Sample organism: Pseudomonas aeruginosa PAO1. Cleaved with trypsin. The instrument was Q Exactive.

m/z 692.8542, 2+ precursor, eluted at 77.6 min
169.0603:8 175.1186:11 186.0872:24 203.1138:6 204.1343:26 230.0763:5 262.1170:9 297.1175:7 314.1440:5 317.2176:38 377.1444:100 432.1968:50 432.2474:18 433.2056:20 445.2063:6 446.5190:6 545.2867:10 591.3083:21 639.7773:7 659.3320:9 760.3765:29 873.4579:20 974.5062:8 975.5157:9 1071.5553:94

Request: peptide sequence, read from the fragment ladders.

The precursor ion at m/z 692.8542 carries charge 2+, so its neutral mass is 1383.694 Da.

Take water plus a proton (19.018) as the start and read the y series from the C-terminus:
y1 175.1186: +156.1008 = R
y3 432.1968: +257.0782 = a gap (could be C(+57.02) + P, in either order)
y4 545.2867: +113.0899 = L/I
y5 659.3320: +114.0453 = N
y6 760.3765: +101.0445 = T
y7 873.4579: +113.0814 = L/I
y8 974.5062: +101.0483 = T
y9 1071.5553: +97.0491 = P
What is left from the last y ion to MH+: 313.15 = residues left unassigned

Series: b; read from: N-terminus; start: a proton (1.007):
b2 186.0872: +185.0799 = a gap (could be A + N, or G + Q, in either order)
b3 314.1440: +128.0568 = Q

The steps fix [185.0799 Da]QPTLTNL[257.0782 Da]R, where a mass stands for residues that they leave open. Any L could be I.

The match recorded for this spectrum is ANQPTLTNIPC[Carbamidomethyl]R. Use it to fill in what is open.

AN weighs 185.080, for the gap of 185.0799.
PC[Carbamidomethyl] weighs 257.083, for the gap of 257.0782.
The peptide's calculated mass is 1383.693 Da.

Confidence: secure, 99%
Fragment matches: 1071.5553 y9; 432.1968 y3; 760.3765 y6; 186.0872 b2; 591.3083 y10-H2O++; 873.4579 y7; 175.1186 y1; 545.2867 y4; 659.3320 y5; 975.5157 y8 iso1; 974.5062 y8; 169.0603 b2-NH3; 297.1175 b3-NH3; 314.1440 b3